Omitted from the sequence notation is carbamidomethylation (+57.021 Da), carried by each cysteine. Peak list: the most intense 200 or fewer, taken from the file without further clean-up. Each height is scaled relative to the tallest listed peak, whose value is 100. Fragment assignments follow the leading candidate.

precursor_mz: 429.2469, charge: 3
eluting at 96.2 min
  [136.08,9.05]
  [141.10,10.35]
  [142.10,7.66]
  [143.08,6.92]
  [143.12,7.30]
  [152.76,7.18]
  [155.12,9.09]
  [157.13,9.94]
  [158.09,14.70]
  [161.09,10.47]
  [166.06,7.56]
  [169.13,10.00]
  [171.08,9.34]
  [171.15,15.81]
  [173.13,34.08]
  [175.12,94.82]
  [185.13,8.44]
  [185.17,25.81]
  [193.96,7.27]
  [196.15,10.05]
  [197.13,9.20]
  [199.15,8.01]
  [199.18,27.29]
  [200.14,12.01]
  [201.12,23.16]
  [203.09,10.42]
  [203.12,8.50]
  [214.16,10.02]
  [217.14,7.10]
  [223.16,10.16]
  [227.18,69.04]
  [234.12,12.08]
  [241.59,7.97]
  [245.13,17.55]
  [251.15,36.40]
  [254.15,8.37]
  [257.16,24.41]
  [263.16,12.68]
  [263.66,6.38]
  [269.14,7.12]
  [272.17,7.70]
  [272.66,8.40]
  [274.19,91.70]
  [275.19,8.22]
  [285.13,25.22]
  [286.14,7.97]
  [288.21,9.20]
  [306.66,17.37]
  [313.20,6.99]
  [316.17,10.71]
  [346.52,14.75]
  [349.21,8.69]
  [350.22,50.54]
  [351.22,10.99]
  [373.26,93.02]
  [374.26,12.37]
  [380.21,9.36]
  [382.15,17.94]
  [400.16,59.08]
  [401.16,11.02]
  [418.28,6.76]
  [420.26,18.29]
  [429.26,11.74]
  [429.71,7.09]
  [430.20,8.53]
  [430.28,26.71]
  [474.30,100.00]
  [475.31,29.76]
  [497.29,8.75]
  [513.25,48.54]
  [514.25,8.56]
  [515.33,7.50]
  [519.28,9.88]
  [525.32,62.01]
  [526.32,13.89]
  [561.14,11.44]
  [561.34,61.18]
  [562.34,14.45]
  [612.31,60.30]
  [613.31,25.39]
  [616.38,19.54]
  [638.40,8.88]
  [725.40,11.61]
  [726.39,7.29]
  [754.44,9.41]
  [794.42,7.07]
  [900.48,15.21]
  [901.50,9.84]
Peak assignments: 175.12 -> y1 +R, 274.19 -> y2 +V, 373.26 -> y3 +V, 474.30 -> y4 +T, 561.34 -> y5 +S, 350.22 -> b3 +VLH, 497.29 -> b4 +F, 612.31 -> b5 +D, 306.66 -> b5²⁺, 725.40 -> b6 +L, 158.09 -> y1-NH3, 257.16 -> y2-NH3, 272.17 -> y5-H2O²⁺, 794.42 -> b7-H2O, 185.17 -> a2, 171.15 -> internal-VV-CO, 173.13 -> internal-LS-CO, 199.15 -> internal-VV, 201.12 -> internal-LS, 223.16 -> internal-LH-CO, 251.15 -> internal-LH, 285.13 -> internal-HF, 400.16 -> internal-HFD, 513.25 -> internal-LHFD, 275.19 -> y2 13C, 286.14 -> internal-HF 13C, 351.22 -> b3 13C, 374.26 -> y3 13C, 401.16 -> internal-HFD 13C, 475.31 -> y4 13C, 514.25 -> internal-LHFD 13C, 562.34 -> y5 13C, 613.31 -> b5 13C
First choice: VLHFDLSTVVR (confident)
PTMs: none
Formula: C59H96N16O16
Monoisotopic mass: 1284.7190 Da
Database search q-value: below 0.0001
Source protein: aconitate hydratase (acnA1, Q1LN08)
Neutral mass: 1284.719 Da

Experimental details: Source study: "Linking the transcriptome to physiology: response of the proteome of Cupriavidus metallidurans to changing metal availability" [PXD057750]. The sample derives from Cupriavidus metallidurans CH34. Sample conditions: medium: Tris-buffered mineral salt medium with sodium gluconate. Proteins were proteolysed with trypsin. Run on Orbitrap Exploris 480, fragmented with HCD.